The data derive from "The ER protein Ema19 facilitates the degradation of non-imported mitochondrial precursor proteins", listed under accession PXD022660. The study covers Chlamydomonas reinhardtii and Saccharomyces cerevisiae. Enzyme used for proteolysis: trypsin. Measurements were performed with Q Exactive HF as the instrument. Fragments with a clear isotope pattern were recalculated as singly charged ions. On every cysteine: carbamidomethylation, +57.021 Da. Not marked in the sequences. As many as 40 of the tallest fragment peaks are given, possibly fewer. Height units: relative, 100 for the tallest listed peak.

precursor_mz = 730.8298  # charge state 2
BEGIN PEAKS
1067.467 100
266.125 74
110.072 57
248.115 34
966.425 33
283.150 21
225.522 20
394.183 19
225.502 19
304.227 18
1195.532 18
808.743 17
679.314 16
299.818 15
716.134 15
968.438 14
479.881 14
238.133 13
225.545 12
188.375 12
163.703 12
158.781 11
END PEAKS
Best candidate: YVMRCVNESM(ox)R
Match confidence: very low, 30%
Could also be: YVM(ox)RCVNESMR (very low, 25%)
Too few site-determining ions to place the modification firmly.
Observed mass: 1459.645 Da
Peak assignments, taking the likeliest candidate: 1067.467 y8; 394.183 b3 +YVM